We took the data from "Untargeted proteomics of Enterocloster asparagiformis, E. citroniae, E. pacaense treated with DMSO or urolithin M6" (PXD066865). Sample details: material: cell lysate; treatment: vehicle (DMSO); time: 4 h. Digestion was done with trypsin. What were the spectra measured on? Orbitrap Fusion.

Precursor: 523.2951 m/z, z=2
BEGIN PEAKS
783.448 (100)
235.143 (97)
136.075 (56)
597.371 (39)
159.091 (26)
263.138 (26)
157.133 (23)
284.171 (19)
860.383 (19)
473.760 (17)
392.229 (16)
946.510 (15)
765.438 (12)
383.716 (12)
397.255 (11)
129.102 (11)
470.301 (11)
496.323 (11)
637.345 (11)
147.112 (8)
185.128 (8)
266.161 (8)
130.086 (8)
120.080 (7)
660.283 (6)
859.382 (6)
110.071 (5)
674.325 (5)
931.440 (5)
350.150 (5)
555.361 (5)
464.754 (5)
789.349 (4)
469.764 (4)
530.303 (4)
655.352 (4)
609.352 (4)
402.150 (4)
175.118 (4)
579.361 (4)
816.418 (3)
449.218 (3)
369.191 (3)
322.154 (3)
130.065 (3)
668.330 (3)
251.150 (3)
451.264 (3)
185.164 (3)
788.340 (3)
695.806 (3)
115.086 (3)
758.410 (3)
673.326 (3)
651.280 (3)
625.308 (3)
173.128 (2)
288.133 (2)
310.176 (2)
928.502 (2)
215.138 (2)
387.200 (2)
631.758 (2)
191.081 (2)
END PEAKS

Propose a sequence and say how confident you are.
VYWTVLHK (prob. 99%)

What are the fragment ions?
y6 783.448; a2 235.143; Imm-Y 136.075; y5 597.371; Imm-W 159.091; b2 263.138; y2 284.171; y7 2+ 473.760; y6 2+ 392.229; y7 946.510; y6-H2O 765.438; y6-NH3 2+ 383.716; y3 397.255; y1-H2O 129.102; y4 496.323; y1 147.112; y2-H2O 266.161; y1-NH3 130.086; Imm-H 110.071; int YW 350.150; y7-H2O 2+ 464.754; y5-H2O 579.361; b3 449.218; int WTV-H2O 369.191; int YW-CO 322.154; int LH 251.150; int TVLH 451.264; int WT 288.133; y7-H2O 928.502; int WTV 387.200

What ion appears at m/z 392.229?
m/z 392.229 is y6 2+: the last 6 residues (WTVLHK), charge 2+.

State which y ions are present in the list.
y1, y2, y3, y4, y5, y6 and y7.

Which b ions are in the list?
b2 and b3.